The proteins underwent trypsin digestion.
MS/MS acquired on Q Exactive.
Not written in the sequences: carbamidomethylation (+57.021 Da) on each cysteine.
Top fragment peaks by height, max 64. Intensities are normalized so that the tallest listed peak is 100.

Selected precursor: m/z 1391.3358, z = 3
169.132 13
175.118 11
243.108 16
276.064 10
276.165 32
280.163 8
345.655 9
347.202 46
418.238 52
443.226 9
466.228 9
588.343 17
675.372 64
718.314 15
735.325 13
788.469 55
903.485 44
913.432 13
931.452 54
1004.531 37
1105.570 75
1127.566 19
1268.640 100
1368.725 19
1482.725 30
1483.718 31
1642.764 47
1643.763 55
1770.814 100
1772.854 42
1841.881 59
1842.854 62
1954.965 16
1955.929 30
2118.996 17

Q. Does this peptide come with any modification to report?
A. Negative.

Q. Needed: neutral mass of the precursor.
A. 4170.986 Da = 3 × (m/z − 1.00728).

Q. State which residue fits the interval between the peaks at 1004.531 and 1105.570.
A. The gap is 101.039, which matches threonine (T), residue mass 101.048.

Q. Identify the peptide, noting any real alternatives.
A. {"ANGISYEPVPVATNAEGQQQYLAGACDVYTTDISGLAATR": "high, 99%"}

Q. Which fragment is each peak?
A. 175.118 (y1) | 243.108 (b3) | 276.064 (CD internal) | 276.165 (y2) | 347.202 (y3) | 418.238 (y4) | 443.226 (b5) | 588.343 (y6) | 675.372 (y7) | 735.325 (b7) | 903.485 (y9) | 913.432 (b9-H2O) | 931.452 (b9) | 1004.531 (y10) | 1105.570 (y11) | 1127.566 (b11) | 1268.640 (y12) | 1482.725 (y14) | 1483.718 (y14+i) | 1642.764 (y15) | 1643.763 (y15+i) | 1770.814 (y17)

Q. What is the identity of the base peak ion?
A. mz=1770.814; ion=y17; description=the last 17 residues (GACDVYTTDISGLAATR), charge 1+

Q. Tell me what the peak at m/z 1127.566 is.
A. What appears at m/z 1127.566 is b11, namely the first 11 residues (ANGISYEPVPV), charge 1+.

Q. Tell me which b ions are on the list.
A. b3, b5, b7, b9 and b11.